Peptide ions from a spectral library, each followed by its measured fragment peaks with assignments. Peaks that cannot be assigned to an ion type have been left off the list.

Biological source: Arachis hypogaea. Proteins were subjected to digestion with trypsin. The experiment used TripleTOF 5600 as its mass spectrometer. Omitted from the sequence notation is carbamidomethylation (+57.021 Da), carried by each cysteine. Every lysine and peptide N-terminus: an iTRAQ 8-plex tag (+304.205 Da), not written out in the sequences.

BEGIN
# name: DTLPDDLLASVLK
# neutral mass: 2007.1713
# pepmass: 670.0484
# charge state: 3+
peak_mz|rel_int|Annotation
305.211|6|intact tag
420.238|33|b1
451.318|42|y1
493.301|2|a2
503.276|11|b2-18
521.284|28|b2
564.400|51|y2
606.370|13|a3
616.356|12|b3-18
634.368|80|b3
663.460|5|y3
750.492|10|y4
821.530|10|y5
846.455|6|b5
943.460|2|b6-18
961.468|100|b6
1074.558|7|b7
1187.652|3|b8
1327.691|5|b10-18
END
Certainty: confident

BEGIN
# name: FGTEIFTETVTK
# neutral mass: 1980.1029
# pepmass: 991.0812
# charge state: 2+
peak_mz|rel_int|Annotation
305.212|48|intact tag
424.284|31|a1
451.325|36|y1
452.281|100|b1
552.369|55|y2
610.353|30|b3
739.396|75|b4
752.492|30|y4
852.474|61|b5
881.524|29|y5
999.526|63|b6
1129.657|28|y7
1229.616|23|b8
1312.656|30|b9-18
1330.684|23|b9
1411.761|42|b10-18
1429.724|24|b10
END
Certainty: confident

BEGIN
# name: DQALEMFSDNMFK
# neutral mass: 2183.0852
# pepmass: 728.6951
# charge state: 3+
peak_mz|rel_int|Annotation
104.054|10|Imm-M
305.209|10|intact tag
420.239|55|b1
451.313|58|y1
520.297|10|a2
548.296|32|b2
591.348|5|a3
598.398|22|y2
619.336|100|b3
732.423|23|b4
843.436|5|b5-18
861.456|73|b5
992.497|45|b6
1045.514|9|y6
END
Certainty: confident

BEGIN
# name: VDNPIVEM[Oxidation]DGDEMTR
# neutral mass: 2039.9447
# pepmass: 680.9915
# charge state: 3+
peak_mz|rel_int|Annotation
158.093|9|y1-17
175.122|33|y1
404.276|30|b1
519.302|18|b2
536.249|13|y4
605.363|8|a3
633.347|100|b3
708.299|18|y6
823.335|15|y7
843.478|12|b5
906.363|10|y8-64
942.556|7|b6
1035.401|11|y9-64
1099.412|8|y9
END
Certainty: confident

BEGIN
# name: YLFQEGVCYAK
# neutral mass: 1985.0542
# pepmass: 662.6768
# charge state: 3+
peak_mz|rel_int|Annotation
423.222|11|y4^2+
440.285|13|a1
451.316|100|y1
468.273|51|b1
522.346|43|y2
553.353|11|a2
581.353|22|b2
685.410|26|y3
700.439|13|a3
728.439|15|b3
845.445|22|y4
985.526|13|b5
1042.539|49|b6
END
Certainty: confident

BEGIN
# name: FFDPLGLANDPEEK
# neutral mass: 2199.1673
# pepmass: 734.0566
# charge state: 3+
peak_mz|rel_int|Annotation
301.112|6|int. AND
305.209|20|intact tag
424.288|18|a1
451.316|38|y1
452.278|39|b1
580.353|12|y2
599.342|13|b2
709.394|11|y3
714.376|100|b3
806.458|53|y4
811.425|10|b4
921.474|9|y5
924.509|10|b5
981.528|81|b6
1035.509|10|y6
1094.625|11|b7
END
Certainty: confident